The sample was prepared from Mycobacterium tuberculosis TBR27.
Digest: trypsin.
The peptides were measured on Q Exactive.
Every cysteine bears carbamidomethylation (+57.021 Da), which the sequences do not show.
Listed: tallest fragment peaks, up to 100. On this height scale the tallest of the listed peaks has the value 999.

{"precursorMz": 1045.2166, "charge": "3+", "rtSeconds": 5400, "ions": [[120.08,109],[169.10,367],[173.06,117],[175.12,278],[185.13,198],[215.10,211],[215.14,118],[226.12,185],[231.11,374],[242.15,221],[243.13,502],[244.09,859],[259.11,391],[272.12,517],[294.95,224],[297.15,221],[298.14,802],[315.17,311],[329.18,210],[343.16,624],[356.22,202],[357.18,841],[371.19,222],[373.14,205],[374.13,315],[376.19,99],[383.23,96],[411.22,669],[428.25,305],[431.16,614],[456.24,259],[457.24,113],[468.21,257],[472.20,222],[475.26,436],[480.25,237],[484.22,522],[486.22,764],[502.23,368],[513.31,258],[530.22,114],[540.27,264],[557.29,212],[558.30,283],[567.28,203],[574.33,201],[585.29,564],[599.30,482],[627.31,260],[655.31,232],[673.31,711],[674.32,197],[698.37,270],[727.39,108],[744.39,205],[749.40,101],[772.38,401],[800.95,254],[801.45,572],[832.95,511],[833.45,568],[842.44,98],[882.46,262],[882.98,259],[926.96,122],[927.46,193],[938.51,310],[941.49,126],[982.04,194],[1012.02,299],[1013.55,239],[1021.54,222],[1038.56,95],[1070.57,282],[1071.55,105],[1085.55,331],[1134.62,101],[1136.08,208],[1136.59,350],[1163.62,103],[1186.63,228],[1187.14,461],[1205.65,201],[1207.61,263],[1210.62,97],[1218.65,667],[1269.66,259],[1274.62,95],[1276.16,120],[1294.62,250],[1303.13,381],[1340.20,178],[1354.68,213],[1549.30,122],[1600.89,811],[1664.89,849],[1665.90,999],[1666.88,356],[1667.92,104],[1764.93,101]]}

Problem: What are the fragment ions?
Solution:
* 175.12 = y1 +R
* 475.26 = y4 +TAQ
* 574.33 = y5 +V
* 801.45 = y7 +QV
* 938.51 = y8 +H
* 1085.55 = y9 +M[Oxidation]
* 1269.66 = y11 +AL
* 1664.89 = y15
* 832.95 = y15(2+)
* 882.46 = y16(2+) +V
* 1013.55 = y18(2+) +FD
* 1218.65 = y22(2+)
* 215.10 = b2 +VD
* 272.12 = b3 +G
* 343.16 = b4 +A
* 456.24 = b5 +I
* 585.29 = b6 +E
* 698.37 = b7 +L
* 557.29 = y5-17
* 1021.54 = y9-64
* 1600.89 = y15-64
* 800.95 = y15-64(2+)
* 1186.63 = y22-64(2+)
* 567.28 = b6-18
* 315.17 = a4
* 428.25 = a5
* 242.15 = internal-GAI
* 244.09 = internal-DGA
* 298.14 = internal-PAE
* 356.22 = internal-IEL
* 357.18 = internal-DGAI
* 371.19 = internal-GAIE
* 376.19 = internal-LFD
* 411.22 = internal-ELPA
* 558.30 = internal-PAELF
* 120.08 = F immonium
* 833.45 = y15(2+)+i
* 1187.14 = y22-64(2+)+i
* 1665.90 = y15+i
* 1666.88 = y15+2i

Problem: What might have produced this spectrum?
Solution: VDGAIELPAELFDVPANIALM[Oxidation]HQVVTAQR
Posterior probability: 99%

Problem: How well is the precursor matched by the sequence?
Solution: We calculate m/z 1045.2165, so the error is +0.1 ppm.

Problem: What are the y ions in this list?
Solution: y1, y4, y5, y7, y8, y9, y11, y15, y16, y18 and y22.